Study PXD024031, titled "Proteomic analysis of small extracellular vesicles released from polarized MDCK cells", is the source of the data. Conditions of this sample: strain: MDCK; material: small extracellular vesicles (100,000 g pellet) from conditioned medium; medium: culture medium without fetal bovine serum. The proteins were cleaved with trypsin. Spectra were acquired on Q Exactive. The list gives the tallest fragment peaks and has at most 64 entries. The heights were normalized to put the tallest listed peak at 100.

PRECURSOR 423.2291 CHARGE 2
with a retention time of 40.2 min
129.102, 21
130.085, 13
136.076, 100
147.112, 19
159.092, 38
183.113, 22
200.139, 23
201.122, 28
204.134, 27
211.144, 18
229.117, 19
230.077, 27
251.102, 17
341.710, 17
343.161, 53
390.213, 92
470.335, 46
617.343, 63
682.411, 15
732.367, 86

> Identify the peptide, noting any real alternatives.
1. LDNIWGK 99%

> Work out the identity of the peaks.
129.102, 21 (y1-H2O)
130.085, 13 (y1-NH3)
136.076, 100 (unassigned)
147.112, 19 (y1)
159.092, 38 (imm(W))
183.113, 22 (unassigned)
200.139, 23 (unassigned)
201.122, 28 (a2)
204.134, 27 (y2)
211.144, 18 (unassigned)
229.117, 19 (b2)
230.077, 27 (int(DN))
251.102, 17 (unassigned)
341.710, 17 (unassigned)
343.161, 53 (b3)
390.213, 92 (y3)
470.335, 46 (unassigned)
617.343, 63 (y5)
682.411, 15 (unassigned)
732.367, 86 (y6)

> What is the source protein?
Galectin-3 (LGALS3, P38486), residues 223 to 229; it is shared, with other genes numbering 2.

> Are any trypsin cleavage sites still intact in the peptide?
No missed sites.

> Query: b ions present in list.
b2 and b3.